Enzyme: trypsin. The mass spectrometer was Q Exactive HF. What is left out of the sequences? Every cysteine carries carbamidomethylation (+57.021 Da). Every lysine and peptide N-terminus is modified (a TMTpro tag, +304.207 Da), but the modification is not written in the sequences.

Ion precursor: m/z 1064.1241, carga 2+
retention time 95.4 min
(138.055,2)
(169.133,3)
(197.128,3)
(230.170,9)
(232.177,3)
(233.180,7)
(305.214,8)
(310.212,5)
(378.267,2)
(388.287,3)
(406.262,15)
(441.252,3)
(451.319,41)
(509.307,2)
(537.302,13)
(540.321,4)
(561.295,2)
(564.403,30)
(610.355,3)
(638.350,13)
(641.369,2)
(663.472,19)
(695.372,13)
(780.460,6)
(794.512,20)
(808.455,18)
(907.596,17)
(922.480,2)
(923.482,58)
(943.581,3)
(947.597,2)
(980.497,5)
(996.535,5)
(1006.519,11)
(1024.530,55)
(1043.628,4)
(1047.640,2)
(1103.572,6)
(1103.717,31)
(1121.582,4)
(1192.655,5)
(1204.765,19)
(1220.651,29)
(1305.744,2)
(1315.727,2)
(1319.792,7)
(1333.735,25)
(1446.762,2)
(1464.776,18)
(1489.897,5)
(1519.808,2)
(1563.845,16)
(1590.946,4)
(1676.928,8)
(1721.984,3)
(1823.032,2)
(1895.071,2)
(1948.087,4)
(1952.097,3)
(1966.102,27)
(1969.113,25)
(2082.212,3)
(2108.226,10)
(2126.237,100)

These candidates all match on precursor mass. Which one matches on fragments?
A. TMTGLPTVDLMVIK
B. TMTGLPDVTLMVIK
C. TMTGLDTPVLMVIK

It is C, TMTGLDTPVLMVIK. In terms of matched b and y ions, the counts are 19 for A, 19 for B and 24 for C.

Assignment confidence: 0.99
Fragment assignments: 169.133 = internal PV-CO, 197.128 = internal PV, 305.214 = intact tag, 310.212 = internal PVL, 378.267 = a1, 406.262 = b1, 441.252 = internal PVLM, 451.319 = y1, 509.307 = a2, 537.302 = b2, 540.321 = internal PVLMV, 564.403 = y2, 610.355 = a3, 638.350 = b3, 663.472 = y3, 695.372 = b4, 780.460 = a5, 794.512 = y4, 808.455 = b5, 907.596 = y5, 923.482 = b6, 996.535 = a7, 1006.519 = b7-H2O, 1024.530 = b7, 1103.572 = b8-H2O, 1103.717 = y7, 1121.582 = b8, 1192.655 = a9, 1204.765 = y8, 1220.651 = b9, 1305.744 = a10, 1315.727 = b10-H2O, 1319.792 = y9, 1333.735 = b10, 1446.762 = b11-H2O, 1464.776 = b11, 1489.897 = y11, 1563.845 = b12, 1590.946 = y12, 1676.928 = b13, 1721.984 = y13